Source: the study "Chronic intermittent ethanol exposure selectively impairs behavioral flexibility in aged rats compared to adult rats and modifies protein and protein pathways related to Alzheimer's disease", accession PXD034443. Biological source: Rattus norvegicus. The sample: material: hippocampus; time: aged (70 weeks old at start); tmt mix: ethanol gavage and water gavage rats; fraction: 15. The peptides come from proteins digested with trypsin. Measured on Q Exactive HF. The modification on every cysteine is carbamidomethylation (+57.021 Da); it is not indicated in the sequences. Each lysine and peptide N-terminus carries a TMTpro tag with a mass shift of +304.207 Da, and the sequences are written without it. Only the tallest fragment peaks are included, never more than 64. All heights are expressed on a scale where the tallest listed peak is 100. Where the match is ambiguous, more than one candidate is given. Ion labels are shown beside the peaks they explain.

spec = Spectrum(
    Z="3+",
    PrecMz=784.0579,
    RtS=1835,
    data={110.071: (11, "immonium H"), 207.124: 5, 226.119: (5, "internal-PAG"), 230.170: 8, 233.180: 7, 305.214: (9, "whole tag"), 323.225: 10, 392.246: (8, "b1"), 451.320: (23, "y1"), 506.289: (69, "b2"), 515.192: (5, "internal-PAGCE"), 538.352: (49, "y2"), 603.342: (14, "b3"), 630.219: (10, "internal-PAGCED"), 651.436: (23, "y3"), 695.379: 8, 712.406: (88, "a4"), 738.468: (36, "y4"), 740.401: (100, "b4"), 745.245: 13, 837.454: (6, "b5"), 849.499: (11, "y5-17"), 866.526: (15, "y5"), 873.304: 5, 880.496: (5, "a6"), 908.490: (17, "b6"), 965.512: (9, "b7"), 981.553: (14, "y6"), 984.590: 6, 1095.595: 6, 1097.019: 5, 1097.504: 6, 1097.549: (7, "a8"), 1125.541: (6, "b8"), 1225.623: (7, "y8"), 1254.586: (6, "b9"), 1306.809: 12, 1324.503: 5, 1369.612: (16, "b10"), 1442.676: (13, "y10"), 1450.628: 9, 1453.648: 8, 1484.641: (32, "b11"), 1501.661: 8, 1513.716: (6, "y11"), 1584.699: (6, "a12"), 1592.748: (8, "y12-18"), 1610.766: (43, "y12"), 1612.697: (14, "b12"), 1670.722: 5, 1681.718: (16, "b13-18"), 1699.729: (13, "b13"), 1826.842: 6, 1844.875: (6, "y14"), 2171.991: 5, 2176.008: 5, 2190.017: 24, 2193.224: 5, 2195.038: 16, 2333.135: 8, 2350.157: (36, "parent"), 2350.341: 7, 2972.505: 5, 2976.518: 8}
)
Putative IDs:
1. SNPHPAGCEDDQSLSK (secure)
Mods: only the fixed ones; Matched intensity: 78%; Cleavages seen: 15 of 15; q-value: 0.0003; Protein match: Folliculin (Flcn, Q76JQ2); Position in protein: 447-462; Taxon: Rattus norvegicus; Precursor neutral mass: 2349.152 Da; Order not fixed by the main ion series: none